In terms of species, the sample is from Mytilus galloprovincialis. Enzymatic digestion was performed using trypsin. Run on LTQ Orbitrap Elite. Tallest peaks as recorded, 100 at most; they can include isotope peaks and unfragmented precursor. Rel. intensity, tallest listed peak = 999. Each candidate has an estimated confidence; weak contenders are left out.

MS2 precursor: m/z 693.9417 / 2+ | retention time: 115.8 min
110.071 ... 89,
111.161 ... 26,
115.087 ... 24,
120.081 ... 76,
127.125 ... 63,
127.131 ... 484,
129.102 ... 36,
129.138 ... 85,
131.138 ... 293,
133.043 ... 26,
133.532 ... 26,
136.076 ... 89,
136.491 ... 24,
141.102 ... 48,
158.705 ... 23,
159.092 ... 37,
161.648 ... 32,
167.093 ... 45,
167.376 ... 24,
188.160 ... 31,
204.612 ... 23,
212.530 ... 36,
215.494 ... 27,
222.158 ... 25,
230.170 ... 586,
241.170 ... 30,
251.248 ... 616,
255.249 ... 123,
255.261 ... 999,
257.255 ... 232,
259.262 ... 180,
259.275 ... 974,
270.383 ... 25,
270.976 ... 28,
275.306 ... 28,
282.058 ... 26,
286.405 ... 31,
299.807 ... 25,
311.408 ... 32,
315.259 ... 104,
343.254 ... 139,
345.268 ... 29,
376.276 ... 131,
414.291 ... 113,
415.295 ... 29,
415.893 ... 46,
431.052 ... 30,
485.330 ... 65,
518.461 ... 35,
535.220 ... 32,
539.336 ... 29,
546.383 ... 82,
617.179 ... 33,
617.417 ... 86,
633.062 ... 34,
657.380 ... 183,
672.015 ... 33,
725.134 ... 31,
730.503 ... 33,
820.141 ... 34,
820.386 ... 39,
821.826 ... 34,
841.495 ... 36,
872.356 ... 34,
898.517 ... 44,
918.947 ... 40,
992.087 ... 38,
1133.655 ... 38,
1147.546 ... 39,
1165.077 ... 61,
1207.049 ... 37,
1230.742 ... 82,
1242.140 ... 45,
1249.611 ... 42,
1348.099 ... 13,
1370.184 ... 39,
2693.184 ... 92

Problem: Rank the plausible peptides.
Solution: (tmt)-IAAGDIAGIK(tmt)
Match probability: 99%

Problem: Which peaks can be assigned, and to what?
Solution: 127.125 tag reporter, 127.131 tag reporter, 129.138 tag reporter, 131.138 tag reporter, 230.170 intact tag, 315.259 a(1), 343.254 b(1), 376.276 y(1), 414.291 b(2), 415.295 b(2) iso1, 485.330 b(3), 546.383 y(3), 617.417 y(4), 657.380 b(5), 730.503 y(5), 841.495 b(7), 898.517 b(8)

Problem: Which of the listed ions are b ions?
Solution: b1, b2, b3, b5, b7 and b8.

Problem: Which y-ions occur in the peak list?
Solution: y1, y3, y4 and y5.